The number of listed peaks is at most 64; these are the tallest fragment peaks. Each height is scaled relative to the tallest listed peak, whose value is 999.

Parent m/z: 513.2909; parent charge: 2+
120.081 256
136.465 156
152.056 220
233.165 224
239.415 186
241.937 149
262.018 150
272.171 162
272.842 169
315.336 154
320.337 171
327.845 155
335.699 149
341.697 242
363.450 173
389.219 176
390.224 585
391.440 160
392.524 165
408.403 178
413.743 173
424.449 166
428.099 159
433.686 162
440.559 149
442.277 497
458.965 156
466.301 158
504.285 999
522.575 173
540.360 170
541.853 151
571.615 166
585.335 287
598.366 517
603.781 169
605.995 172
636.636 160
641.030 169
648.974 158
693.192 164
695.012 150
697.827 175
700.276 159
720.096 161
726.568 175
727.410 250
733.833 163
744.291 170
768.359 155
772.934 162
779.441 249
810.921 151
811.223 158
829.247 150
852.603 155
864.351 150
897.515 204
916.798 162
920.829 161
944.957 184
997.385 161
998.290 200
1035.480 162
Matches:
1) QGLEGVGLPR (confidence 99%)
Modified residues: none | Precursor error: +0.7 ppm | Backbone bonds with an ion: 5 of 9 | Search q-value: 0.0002 | Species: Chlamydomonas reinhardtii | Precursor neutral mass: 1024.567 Da
Peaks accounted for: y2+ (272.17) | y4+ (442.28) | p-H2O++ (504.29) | y6+ (598.37) | y7+ (727.41) | y9+ (897.52)

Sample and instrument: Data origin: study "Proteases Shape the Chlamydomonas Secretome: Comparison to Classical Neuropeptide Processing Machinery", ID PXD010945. Sample species: Chlamydomonas reinhardtii. The sample: material: soluble secretome of mating gametes; extract: SDS-PAGE gel slice, tryptic digest. Peptides were produced with trypsin as the protease. The mass spectrometer used for acquisition was Orbitrap Fusion.